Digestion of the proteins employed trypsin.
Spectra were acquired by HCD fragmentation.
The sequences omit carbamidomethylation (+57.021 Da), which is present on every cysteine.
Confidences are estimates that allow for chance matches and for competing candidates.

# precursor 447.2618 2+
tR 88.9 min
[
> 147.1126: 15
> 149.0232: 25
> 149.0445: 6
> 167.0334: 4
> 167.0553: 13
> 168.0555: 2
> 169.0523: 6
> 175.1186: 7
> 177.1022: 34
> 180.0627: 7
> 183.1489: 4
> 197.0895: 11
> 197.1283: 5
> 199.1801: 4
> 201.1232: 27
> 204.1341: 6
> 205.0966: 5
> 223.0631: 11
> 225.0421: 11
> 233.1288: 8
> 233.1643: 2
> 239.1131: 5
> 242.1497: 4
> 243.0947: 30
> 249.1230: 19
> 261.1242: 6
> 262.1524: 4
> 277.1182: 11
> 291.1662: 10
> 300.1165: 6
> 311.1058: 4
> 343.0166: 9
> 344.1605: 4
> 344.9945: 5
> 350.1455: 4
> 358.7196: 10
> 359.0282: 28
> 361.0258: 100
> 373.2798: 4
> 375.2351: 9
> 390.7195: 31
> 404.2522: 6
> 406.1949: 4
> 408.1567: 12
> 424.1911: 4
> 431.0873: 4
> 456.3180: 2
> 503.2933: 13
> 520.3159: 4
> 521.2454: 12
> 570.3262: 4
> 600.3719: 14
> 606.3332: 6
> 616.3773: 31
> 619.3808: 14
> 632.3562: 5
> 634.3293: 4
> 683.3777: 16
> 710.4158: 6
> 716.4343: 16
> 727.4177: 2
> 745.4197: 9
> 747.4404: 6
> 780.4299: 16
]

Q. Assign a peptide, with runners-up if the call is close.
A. LPYM[Oxidation]LLK, secure

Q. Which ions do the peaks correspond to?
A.
y1	147.11
a2	183.15
y6-CH4SO 2+	358.72
y3	373.28
y6 2+	390.72
y4-CH4SO	456.32
y4-NH3	503.29
y4	520.32
b4	521.25
b5-CH4SO	570.33
a5	606.33
y5-CH4SO	619.38
b5	634.33
y5	683.38
y6-CH4SO	716.43
y6	780.43

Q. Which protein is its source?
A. Lipid-A-disaccharide synthase (B9G79_11350, A0A1Z3N9H0, Bdellovibrio bacteriovorus), residues 250 to 256.

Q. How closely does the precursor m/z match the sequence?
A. With a calculated m/z of 447.2619, the error comes to -0.2 ppm.

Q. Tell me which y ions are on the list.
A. y1, y3, y4, y5 and y6.